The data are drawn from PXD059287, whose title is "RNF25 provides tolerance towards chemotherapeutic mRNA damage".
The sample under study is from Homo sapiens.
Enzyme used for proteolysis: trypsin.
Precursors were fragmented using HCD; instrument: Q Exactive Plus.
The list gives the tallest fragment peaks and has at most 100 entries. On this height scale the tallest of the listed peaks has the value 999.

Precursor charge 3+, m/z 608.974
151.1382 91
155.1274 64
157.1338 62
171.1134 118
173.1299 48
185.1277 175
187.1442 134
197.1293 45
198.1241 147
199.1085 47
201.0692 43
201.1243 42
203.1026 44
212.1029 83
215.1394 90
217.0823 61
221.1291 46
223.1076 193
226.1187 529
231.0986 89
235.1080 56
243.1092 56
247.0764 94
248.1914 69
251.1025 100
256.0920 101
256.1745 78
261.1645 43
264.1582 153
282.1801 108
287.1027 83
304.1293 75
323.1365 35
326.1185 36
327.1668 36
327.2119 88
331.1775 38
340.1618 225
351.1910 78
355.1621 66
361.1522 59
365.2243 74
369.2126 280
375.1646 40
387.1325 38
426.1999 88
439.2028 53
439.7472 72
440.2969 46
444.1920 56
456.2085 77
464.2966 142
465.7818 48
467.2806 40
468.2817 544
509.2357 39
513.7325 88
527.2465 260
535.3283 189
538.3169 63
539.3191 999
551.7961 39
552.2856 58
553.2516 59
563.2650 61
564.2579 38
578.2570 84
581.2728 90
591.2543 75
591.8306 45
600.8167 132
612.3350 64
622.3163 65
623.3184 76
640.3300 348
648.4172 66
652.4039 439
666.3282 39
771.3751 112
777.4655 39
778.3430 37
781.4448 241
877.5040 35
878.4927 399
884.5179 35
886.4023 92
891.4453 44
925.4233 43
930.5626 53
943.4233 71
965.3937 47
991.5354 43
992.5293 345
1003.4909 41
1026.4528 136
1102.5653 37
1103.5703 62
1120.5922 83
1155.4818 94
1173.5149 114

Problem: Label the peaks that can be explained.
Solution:
- 171.1134: a(2)+
- 185.1277: y(1)+
- 198.1241: PQ-CO internal
- 199.1085: b(2)+
- 203.1026: TE-CO internal
- 226.1187: PQ internal
- 231.0986: TE internal
- 247.0764: MD internal
- 282.1801: y(2)+
- 327.1668: b(3)+
- 355.1621: PQE internal
- 369.2126: y(3)+
- 426.1999: PQEA internal
- 456.2085: b(4)+
- 468.2817: y(4)+
- 509.2357: b(5)-H2O+
- 527.2465: b(5)+
- 539.3191: y(5)+
- 612.3350: a(6)+
- 622.3163: b(6)-H2O+
- 640.3300: b(6)+
- 652.4039: y(6)+
- 771.3751: b(7)+
- 781.4448: y(7)+
- 886.4023: b(8)+
- 943.4233: b(9)+
- 1026.4528: b(10)-H2O+
- 1173.5149: b(11)+

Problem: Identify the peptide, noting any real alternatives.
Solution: TPQEAIMDGTEIAVSPR[+10.0083] - 99%

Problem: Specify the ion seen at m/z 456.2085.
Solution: Ion: b(4)+. m/z: 456.2085. Corresponds to the first 4 residues (TPQE), charge 1+.